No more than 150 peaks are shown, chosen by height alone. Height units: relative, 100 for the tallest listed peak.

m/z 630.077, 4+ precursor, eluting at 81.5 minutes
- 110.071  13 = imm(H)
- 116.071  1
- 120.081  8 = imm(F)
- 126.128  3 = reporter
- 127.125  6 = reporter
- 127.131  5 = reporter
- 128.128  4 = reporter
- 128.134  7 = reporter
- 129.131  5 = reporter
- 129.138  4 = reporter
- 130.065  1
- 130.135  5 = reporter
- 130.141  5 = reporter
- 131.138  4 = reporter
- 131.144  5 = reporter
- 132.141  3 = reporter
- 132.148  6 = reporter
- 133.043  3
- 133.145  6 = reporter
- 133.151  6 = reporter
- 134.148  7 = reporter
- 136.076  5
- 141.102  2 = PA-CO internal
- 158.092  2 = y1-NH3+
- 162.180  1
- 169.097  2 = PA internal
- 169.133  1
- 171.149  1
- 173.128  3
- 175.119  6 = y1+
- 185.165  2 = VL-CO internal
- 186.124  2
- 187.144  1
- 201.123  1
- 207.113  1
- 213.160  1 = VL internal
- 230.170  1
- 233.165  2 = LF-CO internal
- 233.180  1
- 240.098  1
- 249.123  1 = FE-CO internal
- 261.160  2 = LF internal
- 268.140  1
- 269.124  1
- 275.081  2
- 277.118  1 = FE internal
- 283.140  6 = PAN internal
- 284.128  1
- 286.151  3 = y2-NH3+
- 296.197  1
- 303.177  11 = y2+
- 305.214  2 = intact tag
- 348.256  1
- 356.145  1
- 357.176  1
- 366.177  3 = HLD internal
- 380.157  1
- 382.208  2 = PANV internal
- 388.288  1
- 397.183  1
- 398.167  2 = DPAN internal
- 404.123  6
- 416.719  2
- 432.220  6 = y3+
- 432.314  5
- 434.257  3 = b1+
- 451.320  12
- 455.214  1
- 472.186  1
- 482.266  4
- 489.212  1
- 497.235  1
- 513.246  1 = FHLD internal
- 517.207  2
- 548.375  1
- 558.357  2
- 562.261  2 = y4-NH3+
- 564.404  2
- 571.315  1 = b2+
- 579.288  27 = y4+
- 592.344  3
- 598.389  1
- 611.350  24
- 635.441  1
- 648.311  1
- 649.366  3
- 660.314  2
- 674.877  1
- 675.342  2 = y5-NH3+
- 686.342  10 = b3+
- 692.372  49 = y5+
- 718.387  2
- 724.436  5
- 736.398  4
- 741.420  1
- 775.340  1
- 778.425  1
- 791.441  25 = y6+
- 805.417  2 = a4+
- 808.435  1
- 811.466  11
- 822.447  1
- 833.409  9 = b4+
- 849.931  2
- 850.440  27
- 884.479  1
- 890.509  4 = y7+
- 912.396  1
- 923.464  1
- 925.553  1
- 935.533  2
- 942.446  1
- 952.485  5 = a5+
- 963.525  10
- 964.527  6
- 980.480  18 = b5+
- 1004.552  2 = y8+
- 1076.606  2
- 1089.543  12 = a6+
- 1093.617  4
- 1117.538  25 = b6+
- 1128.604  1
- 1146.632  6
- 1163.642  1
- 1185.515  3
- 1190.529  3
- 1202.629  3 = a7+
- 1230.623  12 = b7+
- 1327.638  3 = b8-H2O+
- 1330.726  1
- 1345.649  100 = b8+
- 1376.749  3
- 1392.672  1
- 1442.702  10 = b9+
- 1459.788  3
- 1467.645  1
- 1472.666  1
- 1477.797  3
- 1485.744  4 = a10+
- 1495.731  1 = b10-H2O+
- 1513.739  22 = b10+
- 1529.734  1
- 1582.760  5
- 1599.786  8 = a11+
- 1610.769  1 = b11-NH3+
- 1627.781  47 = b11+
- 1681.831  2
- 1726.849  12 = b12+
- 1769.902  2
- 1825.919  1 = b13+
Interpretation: (+304.21)-EHDFFHLDPANVVLFEQR (confident, 99%)
Mods: a TMTpro tag on the N-terminus | Elemental formula: C110[13C]7H170N28[15N]2O32 | Calculated mass: 2516.2773 Da | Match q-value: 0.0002 | Measured neutral mass: 2516.279 Da

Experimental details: Sample from Rattus norvegicus. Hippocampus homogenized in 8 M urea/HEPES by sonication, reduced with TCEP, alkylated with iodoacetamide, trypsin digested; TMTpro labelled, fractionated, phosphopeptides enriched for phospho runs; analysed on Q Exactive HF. Recorded for this sample: material: hippocampus; time: young adult (8 weeks old at start); tmt mix: ethanol gavage and water gavage rats; fraction: 23. The peptides result from digestion with trypsin. Spectrometer: Q Exactive HF.